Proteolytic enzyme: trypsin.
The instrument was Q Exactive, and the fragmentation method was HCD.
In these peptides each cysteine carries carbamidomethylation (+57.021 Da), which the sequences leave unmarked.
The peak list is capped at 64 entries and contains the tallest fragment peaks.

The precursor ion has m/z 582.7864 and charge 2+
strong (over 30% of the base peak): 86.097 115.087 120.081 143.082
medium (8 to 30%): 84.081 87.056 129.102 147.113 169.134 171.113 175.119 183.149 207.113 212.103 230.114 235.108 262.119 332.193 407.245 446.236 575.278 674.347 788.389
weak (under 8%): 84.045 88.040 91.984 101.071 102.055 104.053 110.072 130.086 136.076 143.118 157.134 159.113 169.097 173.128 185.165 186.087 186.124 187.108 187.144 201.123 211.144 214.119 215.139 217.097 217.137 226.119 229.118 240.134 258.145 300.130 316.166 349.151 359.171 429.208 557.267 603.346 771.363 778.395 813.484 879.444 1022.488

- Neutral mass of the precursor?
  1163.558 Da, calculated as (m/z − 1.00728) × 2.

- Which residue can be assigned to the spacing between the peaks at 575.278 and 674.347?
  gap=99.069; residue=valine (V); residue mass=99.068

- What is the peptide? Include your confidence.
  [Carbamyl]-VSFNVENGQK
Confidence in the match: highly likely

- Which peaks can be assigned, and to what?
  147.11 [y1+] | 332.19 [y3+] | 446.24 [y4+] | 575.28 [y5+] | 674.35 [y6+] | 788.39 [y7+] | 1022.49 [y9+] | 143.08 [b1+] | 230.11 [b2+] | 129.10 [y1-H2O+] | 130.09 [y1-NH3+] | 258.15 [y2-NH3+] | 429.21 [y4-NH3+] | 557.27 [y5-H2O+] | 771.36 [y7-NH3+] | 212.10 [b2-H2O+] | 359.17 [b3-H2O+] | 115.09 [a1+] | 186.09 [internal-GQ] | 186.12 [internal-NV-CO] | 201.12 [internal-VE-CO] | 207.11 [internal-SF-CO] | 214.12 [internal-NV] | 217.10 [internal-SF-H2O] | 229.12 [internal-VE] | 235.11 [internal-SF] | 262.12 [internal-FN] | 300.13 [internal-NGQ] | 349.15 [internal-SFN] | 84.05 [immonium E-H2O] | 84.08 [immonium K-NH3] | 87.06 [immonium N] | 101.07 [immonium Q] | 102.06 [immonium E] | 120.08 [immonium F]